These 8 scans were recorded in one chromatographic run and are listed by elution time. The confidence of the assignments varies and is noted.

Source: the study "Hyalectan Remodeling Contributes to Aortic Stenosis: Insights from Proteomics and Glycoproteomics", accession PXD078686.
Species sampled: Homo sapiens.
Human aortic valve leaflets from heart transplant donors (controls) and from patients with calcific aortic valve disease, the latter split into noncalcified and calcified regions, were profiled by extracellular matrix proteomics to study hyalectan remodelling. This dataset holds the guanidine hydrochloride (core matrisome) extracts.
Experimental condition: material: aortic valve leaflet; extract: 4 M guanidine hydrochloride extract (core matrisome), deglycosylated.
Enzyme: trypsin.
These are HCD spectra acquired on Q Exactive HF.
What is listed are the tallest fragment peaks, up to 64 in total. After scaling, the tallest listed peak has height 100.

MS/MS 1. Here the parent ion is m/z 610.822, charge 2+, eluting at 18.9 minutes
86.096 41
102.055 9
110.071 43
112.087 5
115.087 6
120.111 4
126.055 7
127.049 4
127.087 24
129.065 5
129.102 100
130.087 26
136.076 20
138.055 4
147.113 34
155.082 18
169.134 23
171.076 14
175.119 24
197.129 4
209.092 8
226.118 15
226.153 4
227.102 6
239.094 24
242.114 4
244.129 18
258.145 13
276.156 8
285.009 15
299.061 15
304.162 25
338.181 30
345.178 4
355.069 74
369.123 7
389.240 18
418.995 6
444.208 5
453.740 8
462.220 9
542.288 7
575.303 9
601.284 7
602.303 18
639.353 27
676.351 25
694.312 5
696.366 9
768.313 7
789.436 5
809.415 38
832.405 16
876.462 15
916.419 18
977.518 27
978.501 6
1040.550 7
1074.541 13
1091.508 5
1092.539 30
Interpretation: KDTSITGELEK
Posterior probability: 0.99
Lower-ranked matches: nothing close
Matched peaks: 147.11 -> y(1) | 276.16 -> y(2) | 389.24 -> y(3) | 575.30 -> y(5) | 676.35 -> y(6) | 789.44 -> y(7) | 876.46 -> y(8) | 977.52 -> y(9) | 1092.54 -> y(10) | 244.13 -> b(2) | 345.18 -> b(3) | 832.41 -> b(8) | 1074.54 -> b(10) | 129.10 -> y(1)-H2O | 130.09 -> y(1)-NH3 | 258.15 -> y(2)-H2O | 226.12 -> b(2)-H2O | 227.10 -> b(2)-NH3 | 602.30 -> precursor-NH3++ | 86.10 -> imm. L/I | 102.06 -> imm. E

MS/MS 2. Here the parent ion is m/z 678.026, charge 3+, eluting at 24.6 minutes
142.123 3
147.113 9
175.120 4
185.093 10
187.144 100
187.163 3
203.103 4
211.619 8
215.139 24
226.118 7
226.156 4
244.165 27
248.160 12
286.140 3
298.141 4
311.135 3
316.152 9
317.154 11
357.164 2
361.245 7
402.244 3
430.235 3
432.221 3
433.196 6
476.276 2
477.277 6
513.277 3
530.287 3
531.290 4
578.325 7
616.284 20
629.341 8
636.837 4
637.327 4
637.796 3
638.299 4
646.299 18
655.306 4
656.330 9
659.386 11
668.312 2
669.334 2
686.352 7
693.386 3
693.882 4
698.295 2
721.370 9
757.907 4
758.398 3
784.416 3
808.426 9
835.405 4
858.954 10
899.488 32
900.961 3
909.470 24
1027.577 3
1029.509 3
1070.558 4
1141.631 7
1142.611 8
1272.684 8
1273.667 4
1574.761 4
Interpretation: TITTTEIMNKPEETAKPK
Posterior probability: 0.99
Lower-ranked matches: nothing close
Matched peaks: 147.11 -> y(1) | 244.17 -> y(2) | 899.49 -> y(8) | 1027.58 -> y(9) | 1141.63 -> y(10) | 1272.68 -> y(11) | 636.84 -> y(11)++ | 693.39 -> y(12)++ | 757.91 -> y(13)++ | 808.43 -> y(14)++ | 858.95 -> y(15)++ | 909.47 -> y(16)++ | 215.14 -> b(2) | 226.16 -> y(2)-H2O | 784.42 -> y(7)-H2O | 900.96 -> y(16)-NH3++ | 187.14 -> a(2) | 185.09 -> int TT-H2O | 203.10 -> int TT | 430.24 -> int ETAK | 433.20 -> int TTTE | 656.33 -> int PEETAK | 693.88 -> y(12)++ 13C

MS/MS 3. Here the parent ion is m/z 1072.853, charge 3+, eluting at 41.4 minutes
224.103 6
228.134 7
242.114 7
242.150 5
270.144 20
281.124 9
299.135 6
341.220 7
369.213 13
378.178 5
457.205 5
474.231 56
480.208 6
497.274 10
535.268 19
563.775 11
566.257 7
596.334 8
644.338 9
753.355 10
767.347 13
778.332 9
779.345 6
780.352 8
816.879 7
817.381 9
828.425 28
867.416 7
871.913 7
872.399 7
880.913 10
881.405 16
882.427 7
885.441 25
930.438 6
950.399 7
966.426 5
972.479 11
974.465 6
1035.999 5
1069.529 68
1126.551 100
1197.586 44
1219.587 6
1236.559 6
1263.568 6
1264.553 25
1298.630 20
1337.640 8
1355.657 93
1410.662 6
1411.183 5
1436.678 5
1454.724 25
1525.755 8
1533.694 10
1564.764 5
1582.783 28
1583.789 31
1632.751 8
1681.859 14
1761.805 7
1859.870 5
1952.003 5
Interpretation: unknown

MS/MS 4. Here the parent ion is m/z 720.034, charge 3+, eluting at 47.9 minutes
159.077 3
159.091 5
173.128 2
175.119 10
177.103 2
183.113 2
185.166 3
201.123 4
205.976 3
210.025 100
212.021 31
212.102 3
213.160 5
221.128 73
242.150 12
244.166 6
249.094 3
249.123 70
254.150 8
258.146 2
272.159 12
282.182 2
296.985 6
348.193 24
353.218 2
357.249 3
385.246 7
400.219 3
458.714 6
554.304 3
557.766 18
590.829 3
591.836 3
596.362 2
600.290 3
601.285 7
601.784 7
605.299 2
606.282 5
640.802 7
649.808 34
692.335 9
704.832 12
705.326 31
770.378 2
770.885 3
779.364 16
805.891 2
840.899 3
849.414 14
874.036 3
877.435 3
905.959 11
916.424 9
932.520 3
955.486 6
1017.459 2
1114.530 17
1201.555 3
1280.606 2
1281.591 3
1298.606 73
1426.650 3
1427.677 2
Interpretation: TFVLSALQPSPTHSSSNTQR
Posterior probability: 0.99
Lower-ranked matches: nothing close
Matched peaks: 175.12 -> y(1) | 605.30 -> y(5) | 692.34 -> y(6) | 779.36 -> y(7) | 916.42 -> y(8) | 458.71 -> y(8)++ | 1114.53 -> y(10) | 557.77 -> y(10)++ | 1201.56 -> y(11) | 601.29 -> y(11)++ | 1298.61 -> y(12) | 649.81 -> y(12)++ | 770.38 -> y(14)++ | 805.89 -> y(15)++ | 849.41 -> y(16)++ | 905.96 -> y(17)++ | 955.49 -> y(18)++ | 249.12 -> b(2) | 348.19 -> b(3) | 1280.61 -> y(12)-H2O | 1281.59 -> y(12)-NH3 | 640.80 -> y(12)-H2O++ | 704.83 -> y(13)-H2O++ | 705.33 -> y(13)-NH3++ | 840.90 -> y(16)-NH3++ | 221.13 -> a(2) | 159.08 -> int SA | 173.13 -> int LS-CO | 183.11 -> int LS-H2O | 185.17 -> int VL-CO | 201.12 -> int LS | 213.16 -> int VL | 242.15 -> int LQ | 254.15 -> int LSA-H2O | 272.16 -> int LSA | 385.25 -> int LSAL | 400.22 -> int SALQ | 601.78 -> y(11)++ 13C | 770.89 -> y(14)++ 13C

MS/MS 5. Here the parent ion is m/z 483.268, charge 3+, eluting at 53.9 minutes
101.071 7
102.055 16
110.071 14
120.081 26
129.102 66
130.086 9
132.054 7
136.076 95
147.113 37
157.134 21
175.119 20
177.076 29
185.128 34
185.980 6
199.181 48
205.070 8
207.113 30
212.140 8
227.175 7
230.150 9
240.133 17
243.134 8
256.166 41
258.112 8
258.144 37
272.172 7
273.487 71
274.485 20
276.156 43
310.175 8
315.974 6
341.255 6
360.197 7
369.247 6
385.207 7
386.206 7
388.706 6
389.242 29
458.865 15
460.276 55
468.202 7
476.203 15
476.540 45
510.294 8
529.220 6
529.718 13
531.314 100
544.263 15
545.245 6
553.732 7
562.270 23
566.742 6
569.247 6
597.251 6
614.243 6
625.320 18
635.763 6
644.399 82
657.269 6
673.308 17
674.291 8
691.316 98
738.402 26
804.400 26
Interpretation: KRIM[Oxidation]VLDC[Carbamidomethyl]QLR
Posterior probability: 0.90
Lower-ranked matches: nothing close
Matched peaks: 175.12 -> y(1) | 691.32 -> y(5) | 804.40 -> y(6) | 644.40 -> b(5) | 673.31 -> y(5)-H2O | 674.29 -> y(5)-NH3 | 101.07 -> imm. Q

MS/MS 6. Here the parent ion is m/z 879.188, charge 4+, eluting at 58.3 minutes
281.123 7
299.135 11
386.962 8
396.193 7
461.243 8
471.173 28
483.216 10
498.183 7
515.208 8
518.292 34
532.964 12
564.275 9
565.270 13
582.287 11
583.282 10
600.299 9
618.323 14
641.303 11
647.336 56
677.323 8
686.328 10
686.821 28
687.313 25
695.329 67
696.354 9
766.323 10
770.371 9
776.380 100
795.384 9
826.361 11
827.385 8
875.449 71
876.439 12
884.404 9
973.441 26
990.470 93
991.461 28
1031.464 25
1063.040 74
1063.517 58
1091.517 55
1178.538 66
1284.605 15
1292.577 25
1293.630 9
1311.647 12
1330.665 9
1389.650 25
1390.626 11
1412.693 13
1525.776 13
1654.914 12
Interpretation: EGLNSVIKPTQYKPVPDEEPNSTDVEETLER
Posterior probability: 0.90
Lower-ranked matches: nothing close
Matched peaks: 518.29 -> y(4) | 647.34 -> y(5) | 776.38 -> y(6) | 875.45 -> y(7) | 990.47 -> y(8) | 1091.52 -> y(9) | 1178.54 -> y(10) | 1292.58 -> y(11) | 1389.65 -> y(12) | 695.33 -> y(12)++ | 600.30 -> b(6) | 1654.91 -> b(15) | 1063.04 -> b(19)++ | 973.44 -> y(8)-NH3 | 686.33 -> y(12)-H2O++ | 686.82 -> y(12)-NH3++ | 396.19 -> b(4)-H2O | 483.22 -> b(5)-H2O | 582.29 -> b(6)-H2O | 696.35 -> b(7)-NH3 | 1311.65 -> b(24)-NH3++ | 281.12 -> int PNS-H2O | 299.14 -> int PNS | 471.17 -> int PDEE | 515.21 -> int PNSTD | 618.32 -> int PTQYK

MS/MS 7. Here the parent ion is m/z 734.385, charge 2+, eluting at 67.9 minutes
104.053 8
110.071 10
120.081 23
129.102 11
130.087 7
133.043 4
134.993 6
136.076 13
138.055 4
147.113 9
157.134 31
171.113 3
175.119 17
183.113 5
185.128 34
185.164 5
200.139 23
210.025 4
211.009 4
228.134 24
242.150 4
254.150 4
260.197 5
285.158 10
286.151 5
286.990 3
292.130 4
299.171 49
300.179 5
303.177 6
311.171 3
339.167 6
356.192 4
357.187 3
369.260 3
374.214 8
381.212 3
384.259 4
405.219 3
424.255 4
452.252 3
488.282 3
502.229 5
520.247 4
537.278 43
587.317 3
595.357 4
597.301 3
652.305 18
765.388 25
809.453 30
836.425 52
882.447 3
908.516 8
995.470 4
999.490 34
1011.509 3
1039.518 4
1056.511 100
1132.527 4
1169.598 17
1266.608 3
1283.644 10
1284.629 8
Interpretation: ALNLGYALDYAQR
Posterior probability: 0.99
Lower-ranked matches: nothing close
Matched peaks: 175.12 -> y(1) | 303.18 -> y(2) | 374.21 -> y(3) | 537.28 -> y(4) | 652.31 -> y(5) | 765.39 -> y(6) | 836.43 -> y(7) | 999.49 -> y(8) | 1056.51 -> y(9) | 1169.60 -> y(10) | 1283.64 -> y(11) | 185.13 -> b(2) | 299.17 -> b(3) | 286.15 -> y(2)-NH3 | 357.19 -> y(3)-NH3 | 520.25 -> y(4)-NH3 | 1266.61 -> y(11)-NH3 | 452.25 -> b(5)-NH3 | 157.13 -> a(2) | 171.11 -> int LG | 200.14 -> int LN-CO | 228.13 -> int LN | 285.16 -> int NLG | 292.13 -> int GYA | 136.08 -> imm. Y

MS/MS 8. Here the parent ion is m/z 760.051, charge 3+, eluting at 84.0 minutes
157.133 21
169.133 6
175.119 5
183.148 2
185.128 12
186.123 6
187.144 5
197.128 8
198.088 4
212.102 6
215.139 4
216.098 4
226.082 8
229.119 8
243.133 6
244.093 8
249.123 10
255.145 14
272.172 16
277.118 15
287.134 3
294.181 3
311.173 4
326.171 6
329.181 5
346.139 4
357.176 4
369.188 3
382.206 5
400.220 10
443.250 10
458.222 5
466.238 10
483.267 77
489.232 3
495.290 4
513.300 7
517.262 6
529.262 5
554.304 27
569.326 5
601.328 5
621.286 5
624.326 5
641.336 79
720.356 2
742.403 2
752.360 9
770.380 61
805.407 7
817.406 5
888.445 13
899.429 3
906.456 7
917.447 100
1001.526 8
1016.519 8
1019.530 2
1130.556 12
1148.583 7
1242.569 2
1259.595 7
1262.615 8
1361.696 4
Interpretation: ALGSAIEYTIENVFESAPNPR
Posterior probability: 0.99
Lower-ranked matches: nothing close
Matched peaks: 175.12 -> y(1) | 272.17 -> y(2) | 483.27 -> y(4) | 554.30 -> y(5) | 641.34 -> y(6) | 770.38 -> y(7) | 917.45 -> y(8) | 1016.52 -> y(9) | 1130.56 -> y(10) | 1259.60 -> y(11) | 185.13 -> b(2) | 329.18 -> b(4) | 400.22 -> b(5) | 513.30 -> b(6) | 805.41 -> b(8) | 906.46 -> b(9) | 1019.53 -> b(10) | 1148.58 -> b(11) | 1262.62 -> b(12) | 1361.70 -> b(13) | 255.15 -> y(2)-NH3 | 369.19 -> y(3)-NH3 | 466.24 -> y(4)-NH3 | 752.36 -> y(7)-H2O | 899.43 -> y(8)-H2O | 1242.57 -> y(11)-NH3 | 311.17 -> b(4)-H2O | 382.21 -> b(5)-H2O | 495.29 -> b(6)-H2O | 888.45 -> b(9)-H2O | 1001.53 -> b(10)-H2O | 157.13 -> a(2) | 187.14 -> int TI-CO | 197.13 -> int TI-H2O | 198.09 -> int GSA-H2O | 212.10 -> int PN | 215.14 -> int TI | 216.10 -> int GSA | 226.08 -> int EN-H2O | 243.13 -> int IE | 244.09 -> int EN | 249.12 -> int FE-CO | 277.12 -> int FE | 357.18 -> int IEN | 458.22 -> int TIEN